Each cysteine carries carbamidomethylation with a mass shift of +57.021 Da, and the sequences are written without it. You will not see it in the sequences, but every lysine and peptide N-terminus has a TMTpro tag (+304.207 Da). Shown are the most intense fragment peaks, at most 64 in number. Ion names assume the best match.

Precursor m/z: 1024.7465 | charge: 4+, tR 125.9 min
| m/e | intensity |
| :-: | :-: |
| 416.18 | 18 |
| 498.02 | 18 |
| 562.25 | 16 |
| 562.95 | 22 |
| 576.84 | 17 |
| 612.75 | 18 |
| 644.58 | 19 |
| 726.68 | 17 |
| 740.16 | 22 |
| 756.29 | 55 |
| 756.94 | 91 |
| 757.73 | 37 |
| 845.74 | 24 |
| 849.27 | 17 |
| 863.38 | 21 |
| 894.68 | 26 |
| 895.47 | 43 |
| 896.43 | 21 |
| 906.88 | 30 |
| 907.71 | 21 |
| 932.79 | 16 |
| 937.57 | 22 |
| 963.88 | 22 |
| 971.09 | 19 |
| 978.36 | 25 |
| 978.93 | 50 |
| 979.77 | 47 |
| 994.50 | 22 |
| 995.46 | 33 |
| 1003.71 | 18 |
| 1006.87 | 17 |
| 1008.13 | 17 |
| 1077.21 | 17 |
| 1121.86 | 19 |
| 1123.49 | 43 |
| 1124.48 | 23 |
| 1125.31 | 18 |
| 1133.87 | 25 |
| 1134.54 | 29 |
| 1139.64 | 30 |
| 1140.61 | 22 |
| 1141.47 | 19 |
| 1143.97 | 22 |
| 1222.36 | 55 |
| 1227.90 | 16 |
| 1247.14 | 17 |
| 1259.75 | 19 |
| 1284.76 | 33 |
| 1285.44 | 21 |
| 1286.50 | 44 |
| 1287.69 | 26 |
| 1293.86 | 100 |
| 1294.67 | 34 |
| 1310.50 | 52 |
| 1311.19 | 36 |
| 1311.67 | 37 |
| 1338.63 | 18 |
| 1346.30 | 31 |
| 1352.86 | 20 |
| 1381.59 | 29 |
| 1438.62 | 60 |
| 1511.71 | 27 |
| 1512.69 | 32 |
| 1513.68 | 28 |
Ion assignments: 416.18 (y4) | 756.29 (y14^2) | 895.47 (b5) | 896.43 (b5 iso1) | 906.88 (y17^2) | 994.50 (b6) | 1006.87 (y19^2) | 1123.49 (b7) | 1124.48 (b7 iso1) | 1139.64 (y10) | 1140.61 (y10 iso1) | 1286.50 (y11) | 1287.69 (y11 iso1) | 1511.71 (y14) | 1512.69 (y14 iso1)
ID: IYEGQVEVNGGEYNVESIDGQPGAFTCYLDAGLAR
Chance of being right: 90%
Alternative assignments: none
Mods: only the fixed ones
Mass error: +1.9 ppm
Share of listed intensity explained: 24%
Protein match: Large ribosomal subunit protein uL18 (Rpl5, P47962)
Residues: 118-152
Precursor neutral mass: 4094.957 Da

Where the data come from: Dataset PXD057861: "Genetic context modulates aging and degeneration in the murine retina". Sample source (organism): Mus musculus. Conditions of this sample: material: retina; mixed conditions: nine mouse strains at 4, 12 and 18 months, both sexes, plus pooled carrier channel. The peptides result from digestion with trypsin. Recorded with CID fragmentation (instrument: Orbitrap Eclipse). Expect fragment mass errors of up to 0.5 m/z.